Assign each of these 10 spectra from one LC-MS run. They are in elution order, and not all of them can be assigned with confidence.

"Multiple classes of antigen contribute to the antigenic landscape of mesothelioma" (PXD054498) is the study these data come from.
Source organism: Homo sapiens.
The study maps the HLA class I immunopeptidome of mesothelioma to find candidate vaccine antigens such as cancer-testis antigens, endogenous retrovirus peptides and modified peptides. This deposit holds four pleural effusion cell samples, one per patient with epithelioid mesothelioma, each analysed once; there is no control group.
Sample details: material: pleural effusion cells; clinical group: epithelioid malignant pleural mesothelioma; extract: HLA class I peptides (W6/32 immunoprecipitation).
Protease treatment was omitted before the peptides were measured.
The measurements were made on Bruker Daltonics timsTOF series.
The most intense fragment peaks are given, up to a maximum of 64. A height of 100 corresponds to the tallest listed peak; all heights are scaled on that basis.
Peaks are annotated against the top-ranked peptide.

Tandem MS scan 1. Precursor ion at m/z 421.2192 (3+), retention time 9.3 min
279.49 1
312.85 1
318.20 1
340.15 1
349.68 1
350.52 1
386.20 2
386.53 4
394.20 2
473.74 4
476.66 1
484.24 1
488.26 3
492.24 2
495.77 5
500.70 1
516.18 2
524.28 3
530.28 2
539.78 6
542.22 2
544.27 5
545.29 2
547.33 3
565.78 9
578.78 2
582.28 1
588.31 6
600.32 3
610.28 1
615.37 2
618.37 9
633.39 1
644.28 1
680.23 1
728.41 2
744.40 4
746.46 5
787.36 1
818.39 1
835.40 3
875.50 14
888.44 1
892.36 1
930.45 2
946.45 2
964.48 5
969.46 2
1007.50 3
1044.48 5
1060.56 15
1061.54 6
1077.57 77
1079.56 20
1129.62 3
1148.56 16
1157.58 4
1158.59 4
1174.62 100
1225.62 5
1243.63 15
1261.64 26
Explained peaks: 547.33 y4; 618.37 y5 +A; 746.46 y6 +K; 875.50 y7 +E; 495.77 y8++ +D; 1077.57 y9 +S; 1174.62 y10 +P; 516.18 b5; 644.28 b6 +K; 565.78 b10++; 530.28 y9-H2O++; 1157.58 y10-NH3; 1261.64 parent; 1158.59 y10-NH3 iso1
Plausible peptides:
1) SPSDEKARMKL, firm, 99%
Elemental formula: C52H92N16O18S; Protein's organism: Homo sapiens

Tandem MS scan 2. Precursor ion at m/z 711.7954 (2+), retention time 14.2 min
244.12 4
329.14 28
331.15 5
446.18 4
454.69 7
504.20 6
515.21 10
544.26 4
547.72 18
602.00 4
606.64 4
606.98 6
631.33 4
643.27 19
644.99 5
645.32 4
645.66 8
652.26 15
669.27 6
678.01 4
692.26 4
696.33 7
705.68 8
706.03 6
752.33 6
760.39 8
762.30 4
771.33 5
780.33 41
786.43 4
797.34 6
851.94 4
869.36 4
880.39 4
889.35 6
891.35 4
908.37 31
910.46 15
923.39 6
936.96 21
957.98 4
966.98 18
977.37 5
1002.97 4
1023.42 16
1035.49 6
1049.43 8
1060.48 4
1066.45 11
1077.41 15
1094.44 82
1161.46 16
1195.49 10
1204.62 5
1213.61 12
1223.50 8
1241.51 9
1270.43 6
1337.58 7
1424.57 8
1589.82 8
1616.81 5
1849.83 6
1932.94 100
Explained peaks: 329.14 y2 +FY; 515.21 y4 +GE; 643.27 y5 +Q; 771.33 y6 +Q; 652.26 b5; 780.33 b6 +Q; 908.37 b7 +Q; 1094.44 b9 +GE; 1241.51 b10 +F; 762.30 b6-H2O; 891.35 b7-NH3; 1077.41 b9-NH3; 1223.50 b10-H2O; 752.33 a6; 880.39 a7; 1066.45 a9
Plausible peptides:
1) IPMM[Oxidation]YQQGEFY, tentative, 55%
2) IPM[Oxidation]MYQQGEFY, speculative, 35%
Protein's organism: Homo sapiens

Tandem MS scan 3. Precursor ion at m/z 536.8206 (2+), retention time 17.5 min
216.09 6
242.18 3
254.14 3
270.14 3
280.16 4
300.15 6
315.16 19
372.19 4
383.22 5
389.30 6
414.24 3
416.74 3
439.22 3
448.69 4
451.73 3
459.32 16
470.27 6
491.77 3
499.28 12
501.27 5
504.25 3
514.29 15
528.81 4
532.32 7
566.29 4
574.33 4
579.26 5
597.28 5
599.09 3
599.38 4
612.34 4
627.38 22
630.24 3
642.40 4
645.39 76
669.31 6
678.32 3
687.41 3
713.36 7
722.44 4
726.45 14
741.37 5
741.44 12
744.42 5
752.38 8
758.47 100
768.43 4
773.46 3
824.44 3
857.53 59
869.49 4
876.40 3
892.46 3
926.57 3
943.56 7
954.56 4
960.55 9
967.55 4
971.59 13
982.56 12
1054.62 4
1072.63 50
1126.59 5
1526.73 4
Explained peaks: 459.32 y4; 645.39 y6 +GE; 758.47 y7 +L; 857.53 y8 +V; 971.59 y9 +N; 216.09 b2 +TN; 315.16 b3 +V; 242.18 y2-H2O; 627.38 y6-H2O; 741.44 y7-NH3; 954.56 y9-NH3; 597.28 b6-NH3; 1072.63 parent; 300.15 internal-LGE
Plausible peptides:
1) TNVLGEAKKL, good, 95%
Elemental formula: C47H85N13O15; Protein's organism: Staphylococcus aureus

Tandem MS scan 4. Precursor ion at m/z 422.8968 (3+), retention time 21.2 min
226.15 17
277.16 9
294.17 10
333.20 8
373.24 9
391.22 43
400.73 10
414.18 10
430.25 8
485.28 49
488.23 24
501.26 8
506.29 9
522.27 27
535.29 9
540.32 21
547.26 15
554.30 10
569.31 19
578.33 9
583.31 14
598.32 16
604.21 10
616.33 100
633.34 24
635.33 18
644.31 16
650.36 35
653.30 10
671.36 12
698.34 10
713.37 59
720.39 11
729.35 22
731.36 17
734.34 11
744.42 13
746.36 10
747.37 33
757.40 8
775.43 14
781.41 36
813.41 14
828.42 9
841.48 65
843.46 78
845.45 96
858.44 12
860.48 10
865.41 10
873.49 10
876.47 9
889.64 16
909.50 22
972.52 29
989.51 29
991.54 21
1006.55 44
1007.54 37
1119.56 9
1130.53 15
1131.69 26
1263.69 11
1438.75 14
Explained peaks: no ion series assigned
Plausible peptides: unassigned
Part of the spectrum fits: KMPKMKMPKF, charge 3, m/z 422.56; its peaks: 485.28 b4; 522.27 y4; 616.33 b5; 650.36 y5; 744.42 b6; 781.41 y6; 909.50 y7; 972.52 b8; 1006.55 y8

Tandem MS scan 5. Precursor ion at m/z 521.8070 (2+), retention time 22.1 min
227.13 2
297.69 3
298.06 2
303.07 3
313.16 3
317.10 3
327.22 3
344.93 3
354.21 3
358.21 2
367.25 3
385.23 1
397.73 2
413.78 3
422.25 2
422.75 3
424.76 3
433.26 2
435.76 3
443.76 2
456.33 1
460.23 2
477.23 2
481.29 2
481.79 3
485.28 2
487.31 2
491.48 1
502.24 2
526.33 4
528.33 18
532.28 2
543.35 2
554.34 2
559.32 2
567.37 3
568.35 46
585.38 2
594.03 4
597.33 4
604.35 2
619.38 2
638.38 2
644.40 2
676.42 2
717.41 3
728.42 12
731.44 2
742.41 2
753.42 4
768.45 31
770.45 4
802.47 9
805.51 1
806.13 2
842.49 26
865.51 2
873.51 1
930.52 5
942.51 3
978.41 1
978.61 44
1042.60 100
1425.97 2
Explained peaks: no ion series assigned
Plausible peptides: no peptide assigned

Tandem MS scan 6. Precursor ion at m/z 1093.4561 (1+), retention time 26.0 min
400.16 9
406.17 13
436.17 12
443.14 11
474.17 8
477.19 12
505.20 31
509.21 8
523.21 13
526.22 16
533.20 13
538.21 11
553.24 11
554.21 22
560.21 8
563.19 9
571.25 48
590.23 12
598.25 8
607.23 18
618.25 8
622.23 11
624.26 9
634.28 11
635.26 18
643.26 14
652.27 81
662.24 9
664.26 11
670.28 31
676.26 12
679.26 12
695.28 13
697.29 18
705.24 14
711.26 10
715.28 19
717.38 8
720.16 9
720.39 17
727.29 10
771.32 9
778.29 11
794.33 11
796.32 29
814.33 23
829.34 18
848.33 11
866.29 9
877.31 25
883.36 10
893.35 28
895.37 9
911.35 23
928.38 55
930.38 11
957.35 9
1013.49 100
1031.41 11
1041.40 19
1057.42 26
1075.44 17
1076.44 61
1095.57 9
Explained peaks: 571.25 y5; 715.28 y7 +GS; 829.34 y8 +N; 930.38 y9 +T; 436.17 b4; 523.21 b5 +S; 670.28 b6 +F; 727.29 b7 +G; 814.33 b8 +S; 928.38 b9 +N; 406.17 y4-H2O; 553.24 y5-H2O; 554.21 y5-NH3; 697.29 y7-H2O; 505.20 b5-H2O; 652.27 b6-H2O; 796.32 b8-H2O; 911.35 b9-NH3; 1075.44 parent-H2O; 1076.44 parent-NH3
Plausible peptides:
1) YTNGSFGSNF, firm, 99%
Elemental formula: C49H64N12O17; Protein's organism: Homo sapiens

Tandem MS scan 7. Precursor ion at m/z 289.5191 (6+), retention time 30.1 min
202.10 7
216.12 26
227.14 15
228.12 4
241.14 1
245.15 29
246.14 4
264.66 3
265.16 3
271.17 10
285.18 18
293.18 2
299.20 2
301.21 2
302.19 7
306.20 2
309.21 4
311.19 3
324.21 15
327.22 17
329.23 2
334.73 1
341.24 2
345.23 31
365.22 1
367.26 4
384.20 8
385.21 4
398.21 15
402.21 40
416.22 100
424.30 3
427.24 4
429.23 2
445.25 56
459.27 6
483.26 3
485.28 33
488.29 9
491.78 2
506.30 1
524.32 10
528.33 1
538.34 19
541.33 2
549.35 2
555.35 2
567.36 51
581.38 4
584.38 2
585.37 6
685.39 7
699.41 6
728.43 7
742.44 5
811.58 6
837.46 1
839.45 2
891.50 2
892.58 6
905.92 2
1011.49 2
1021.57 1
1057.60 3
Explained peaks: no ion series assigned
Plausible peptides: unknown

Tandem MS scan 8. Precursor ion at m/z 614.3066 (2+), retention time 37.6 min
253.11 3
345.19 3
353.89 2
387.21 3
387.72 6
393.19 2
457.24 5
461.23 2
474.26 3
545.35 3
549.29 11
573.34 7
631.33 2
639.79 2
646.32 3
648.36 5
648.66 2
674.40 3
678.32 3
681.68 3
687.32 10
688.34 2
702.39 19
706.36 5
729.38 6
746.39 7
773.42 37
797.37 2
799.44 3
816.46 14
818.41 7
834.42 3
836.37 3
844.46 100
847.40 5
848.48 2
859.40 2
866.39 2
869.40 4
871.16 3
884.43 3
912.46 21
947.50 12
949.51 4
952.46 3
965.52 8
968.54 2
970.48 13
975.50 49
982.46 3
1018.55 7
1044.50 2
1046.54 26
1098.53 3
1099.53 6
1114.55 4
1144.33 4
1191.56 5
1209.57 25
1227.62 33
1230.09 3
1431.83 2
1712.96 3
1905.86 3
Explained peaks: 253.11 y2 +AY; 573.34 b5; 702.39 b6 +E; 773.42 b7 +A; 387.21 b7++; 844.46 b8 +A; 975.50 b9 +M; 1046.54 b10 +A; 457.24 b4-NH3; 545.35 a5; 674.40 a6; 816.46 a8; 947.50 a9; 1018.55 a10; 1227.62 parent
Plausible peptides:
1) RFLGVEAAMAY, good, 90%
Elemental formula: C56H86N14O15S; Protein's organism: Homo sapiens

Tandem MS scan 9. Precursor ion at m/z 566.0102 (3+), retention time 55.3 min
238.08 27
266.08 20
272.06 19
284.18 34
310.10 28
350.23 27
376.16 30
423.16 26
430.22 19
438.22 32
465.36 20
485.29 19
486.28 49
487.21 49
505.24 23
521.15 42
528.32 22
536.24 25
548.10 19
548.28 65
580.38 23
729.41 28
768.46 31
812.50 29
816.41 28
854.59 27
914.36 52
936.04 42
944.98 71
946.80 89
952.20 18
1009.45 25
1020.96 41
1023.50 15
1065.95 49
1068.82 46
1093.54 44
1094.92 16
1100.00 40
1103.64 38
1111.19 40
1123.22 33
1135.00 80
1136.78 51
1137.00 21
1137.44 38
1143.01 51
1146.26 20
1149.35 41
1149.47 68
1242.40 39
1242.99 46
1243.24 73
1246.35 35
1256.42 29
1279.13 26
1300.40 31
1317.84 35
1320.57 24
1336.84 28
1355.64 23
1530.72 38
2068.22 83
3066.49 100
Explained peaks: no ion series assigned
Plausible peptides: no reliable match

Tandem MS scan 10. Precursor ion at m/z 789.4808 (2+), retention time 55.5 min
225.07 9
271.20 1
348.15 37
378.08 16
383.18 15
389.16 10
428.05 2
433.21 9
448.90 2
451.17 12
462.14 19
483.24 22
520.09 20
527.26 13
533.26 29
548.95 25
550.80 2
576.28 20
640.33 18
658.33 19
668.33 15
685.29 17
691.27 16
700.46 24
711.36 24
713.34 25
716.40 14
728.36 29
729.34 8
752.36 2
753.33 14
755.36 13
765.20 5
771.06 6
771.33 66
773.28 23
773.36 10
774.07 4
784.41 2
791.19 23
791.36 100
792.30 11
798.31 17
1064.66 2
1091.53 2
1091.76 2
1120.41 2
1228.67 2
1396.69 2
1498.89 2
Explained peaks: no ion series assigned
Plausible peptides: unknown